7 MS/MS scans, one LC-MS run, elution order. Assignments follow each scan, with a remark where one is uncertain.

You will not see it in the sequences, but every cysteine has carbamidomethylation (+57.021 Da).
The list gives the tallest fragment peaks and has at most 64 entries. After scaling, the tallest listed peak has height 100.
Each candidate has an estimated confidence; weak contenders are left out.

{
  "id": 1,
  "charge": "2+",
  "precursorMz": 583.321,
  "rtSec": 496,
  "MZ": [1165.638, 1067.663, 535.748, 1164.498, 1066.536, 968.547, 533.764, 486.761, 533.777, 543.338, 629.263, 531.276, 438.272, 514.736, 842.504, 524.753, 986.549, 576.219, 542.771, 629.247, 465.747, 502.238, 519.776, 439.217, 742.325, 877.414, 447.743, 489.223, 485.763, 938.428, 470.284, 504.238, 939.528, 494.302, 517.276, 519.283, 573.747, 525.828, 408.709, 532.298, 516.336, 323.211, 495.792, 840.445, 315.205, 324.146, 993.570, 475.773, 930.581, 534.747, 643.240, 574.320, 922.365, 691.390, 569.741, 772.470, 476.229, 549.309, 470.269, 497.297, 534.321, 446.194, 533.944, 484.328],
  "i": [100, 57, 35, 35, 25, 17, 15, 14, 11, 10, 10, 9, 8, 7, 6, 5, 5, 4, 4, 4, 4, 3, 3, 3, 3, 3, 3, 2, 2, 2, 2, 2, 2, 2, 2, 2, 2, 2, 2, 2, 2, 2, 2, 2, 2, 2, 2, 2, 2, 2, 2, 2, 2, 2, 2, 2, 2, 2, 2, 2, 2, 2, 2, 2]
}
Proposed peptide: no confident match

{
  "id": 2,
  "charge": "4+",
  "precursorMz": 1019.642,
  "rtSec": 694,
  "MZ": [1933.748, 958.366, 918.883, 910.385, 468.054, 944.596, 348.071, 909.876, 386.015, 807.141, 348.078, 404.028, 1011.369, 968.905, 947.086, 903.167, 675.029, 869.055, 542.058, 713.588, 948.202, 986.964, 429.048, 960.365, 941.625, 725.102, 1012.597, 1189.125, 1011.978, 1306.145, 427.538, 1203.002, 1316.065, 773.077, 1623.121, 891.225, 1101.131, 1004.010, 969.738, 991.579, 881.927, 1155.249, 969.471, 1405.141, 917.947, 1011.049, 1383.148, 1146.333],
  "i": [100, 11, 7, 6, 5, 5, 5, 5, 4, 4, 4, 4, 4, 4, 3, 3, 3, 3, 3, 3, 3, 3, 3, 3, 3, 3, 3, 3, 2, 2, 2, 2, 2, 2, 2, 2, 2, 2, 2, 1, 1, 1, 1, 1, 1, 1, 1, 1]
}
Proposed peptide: no peptide assigned

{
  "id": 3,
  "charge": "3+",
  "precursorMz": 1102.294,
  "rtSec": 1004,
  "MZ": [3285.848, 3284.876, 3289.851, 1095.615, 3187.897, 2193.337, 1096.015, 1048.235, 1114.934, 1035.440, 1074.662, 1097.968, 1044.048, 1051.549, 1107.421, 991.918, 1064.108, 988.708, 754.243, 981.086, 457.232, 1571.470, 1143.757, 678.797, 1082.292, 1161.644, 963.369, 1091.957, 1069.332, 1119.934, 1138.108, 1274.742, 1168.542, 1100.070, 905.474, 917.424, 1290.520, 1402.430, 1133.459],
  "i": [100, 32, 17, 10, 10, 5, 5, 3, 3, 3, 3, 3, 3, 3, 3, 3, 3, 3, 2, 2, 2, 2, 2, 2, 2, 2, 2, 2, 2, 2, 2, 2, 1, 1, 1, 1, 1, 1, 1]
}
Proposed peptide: unknown

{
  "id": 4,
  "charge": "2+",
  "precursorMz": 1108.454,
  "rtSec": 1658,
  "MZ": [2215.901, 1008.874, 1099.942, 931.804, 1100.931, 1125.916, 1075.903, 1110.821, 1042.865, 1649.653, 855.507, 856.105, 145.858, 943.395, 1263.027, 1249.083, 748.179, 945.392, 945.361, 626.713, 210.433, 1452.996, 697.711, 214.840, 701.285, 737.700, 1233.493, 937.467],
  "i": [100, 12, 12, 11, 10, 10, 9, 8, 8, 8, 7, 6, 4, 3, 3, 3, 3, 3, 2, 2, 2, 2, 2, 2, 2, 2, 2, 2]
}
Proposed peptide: unidentified

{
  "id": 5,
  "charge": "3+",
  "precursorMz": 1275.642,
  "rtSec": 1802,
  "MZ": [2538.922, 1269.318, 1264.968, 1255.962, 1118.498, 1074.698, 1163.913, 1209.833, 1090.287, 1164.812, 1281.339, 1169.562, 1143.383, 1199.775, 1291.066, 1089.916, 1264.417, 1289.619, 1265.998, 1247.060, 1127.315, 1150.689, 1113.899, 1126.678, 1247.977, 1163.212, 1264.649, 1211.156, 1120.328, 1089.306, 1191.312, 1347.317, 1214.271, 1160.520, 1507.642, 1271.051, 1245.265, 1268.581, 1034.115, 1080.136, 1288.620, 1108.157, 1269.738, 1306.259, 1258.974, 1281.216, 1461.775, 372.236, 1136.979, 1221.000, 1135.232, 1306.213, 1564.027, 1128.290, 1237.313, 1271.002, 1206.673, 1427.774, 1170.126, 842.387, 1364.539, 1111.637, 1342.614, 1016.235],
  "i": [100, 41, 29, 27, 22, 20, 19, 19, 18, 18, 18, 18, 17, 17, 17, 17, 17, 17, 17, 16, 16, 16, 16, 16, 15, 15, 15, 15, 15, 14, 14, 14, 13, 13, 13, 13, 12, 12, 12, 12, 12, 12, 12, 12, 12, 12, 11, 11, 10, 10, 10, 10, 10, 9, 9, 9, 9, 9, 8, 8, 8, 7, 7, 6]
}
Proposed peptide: unassigned

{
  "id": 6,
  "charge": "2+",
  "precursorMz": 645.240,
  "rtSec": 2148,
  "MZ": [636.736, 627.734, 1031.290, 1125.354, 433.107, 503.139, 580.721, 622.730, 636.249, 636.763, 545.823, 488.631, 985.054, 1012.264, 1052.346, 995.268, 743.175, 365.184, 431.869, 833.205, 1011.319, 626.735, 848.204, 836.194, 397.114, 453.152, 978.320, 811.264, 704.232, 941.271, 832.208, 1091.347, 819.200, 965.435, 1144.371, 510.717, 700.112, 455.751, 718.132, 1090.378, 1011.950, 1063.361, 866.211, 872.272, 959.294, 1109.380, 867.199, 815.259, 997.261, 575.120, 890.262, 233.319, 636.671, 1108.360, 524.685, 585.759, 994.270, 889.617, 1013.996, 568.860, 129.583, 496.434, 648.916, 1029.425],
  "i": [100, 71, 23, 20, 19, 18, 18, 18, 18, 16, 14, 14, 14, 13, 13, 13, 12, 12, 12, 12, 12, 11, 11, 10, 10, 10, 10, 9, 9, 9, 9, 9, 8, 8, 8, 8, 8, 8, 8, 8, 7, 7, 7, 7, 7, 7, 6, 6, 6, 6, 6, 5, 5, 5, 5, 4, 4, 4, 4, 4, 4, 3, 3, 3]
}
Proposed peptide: unidentified

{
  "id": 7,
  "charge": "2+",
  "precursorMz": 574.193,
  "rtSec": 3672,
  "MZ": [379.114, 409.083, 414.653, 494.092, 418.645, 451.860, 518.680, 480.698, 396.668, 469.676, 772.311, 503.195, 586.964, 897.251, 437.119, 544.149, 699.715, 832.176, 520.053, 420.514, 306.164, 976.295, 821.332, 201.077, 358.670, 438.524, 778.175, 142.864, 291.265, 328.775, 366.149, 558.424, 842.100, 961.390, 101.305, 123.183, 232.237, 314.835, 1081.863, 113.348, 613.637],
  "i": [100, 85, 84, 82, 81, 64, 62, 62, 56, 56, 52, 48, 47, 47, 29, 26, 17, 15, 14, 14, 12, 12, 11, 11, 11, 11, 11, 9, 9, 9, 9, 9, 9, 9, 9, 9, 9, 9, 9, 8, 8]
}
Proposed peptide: not identified

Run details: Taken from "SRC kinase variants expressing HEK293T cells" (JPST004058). The sample was obtained from Homo sapiens. Sample conditions: strain: HEK293T; material: cell lysate; extract: TiO2 phosphopeptide enrichment. Proteolysis was carried out with trypsin.